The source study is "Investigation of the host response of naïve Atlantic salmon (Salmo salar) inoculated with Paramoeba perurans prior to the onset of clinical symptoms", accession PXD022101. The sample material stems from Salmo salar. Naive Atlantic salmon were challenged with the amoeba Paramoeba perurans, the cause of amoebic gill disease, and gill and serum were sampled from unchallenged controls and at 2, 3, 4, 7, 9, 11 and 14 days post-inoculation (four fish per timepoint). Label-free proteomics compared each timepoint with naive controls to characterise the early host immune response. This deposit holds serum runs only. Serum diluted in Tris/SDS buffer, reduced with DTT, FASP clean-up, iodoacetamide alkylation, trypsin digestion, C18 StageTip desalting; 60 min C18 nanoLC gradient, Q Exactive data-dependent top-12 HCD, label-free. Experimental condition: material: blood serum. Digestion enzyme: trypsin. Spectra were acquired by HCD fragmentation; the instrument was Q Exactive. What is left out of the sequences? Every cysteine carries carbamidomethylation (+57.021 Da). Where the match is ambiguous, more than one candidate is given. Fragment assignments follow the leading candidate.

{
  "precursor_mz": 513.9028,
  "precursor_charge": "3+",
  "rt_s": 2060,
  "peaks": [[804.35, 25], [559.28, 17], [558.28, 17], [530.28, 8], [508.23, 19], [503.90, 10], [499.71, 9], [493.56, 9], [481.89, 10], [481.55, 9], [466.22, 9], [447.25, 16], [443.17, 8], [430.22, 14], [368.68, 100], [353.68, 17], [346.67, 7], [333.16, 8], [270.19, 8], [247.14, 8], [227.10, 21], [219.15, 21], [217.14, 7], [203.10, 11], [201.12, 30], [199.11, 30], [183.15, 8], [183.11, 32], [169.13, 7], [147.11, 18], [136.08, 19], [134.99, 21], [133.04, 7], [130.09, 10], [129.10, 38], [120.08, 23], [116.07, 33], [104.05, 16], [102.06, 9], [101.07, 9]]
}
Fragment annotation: 116.07 -> y1 +P; 203.10 -> y2 +S; 270.19 -> b2 +RI; 430.22 -> b3 +C; 558.28 -> b4 +Q; 530.28 -> a4; 508.23 -> precursor-NH3+++; 101.07 -> imm. Q; 104.05 -> imm. M; 133.04 -> imm. C(cam)
First choice: RICQMDAIPITSP plus a calcium ion in place of two protons (+37.947 Da), site not determined, possible
Observed mass: 1538.687 Da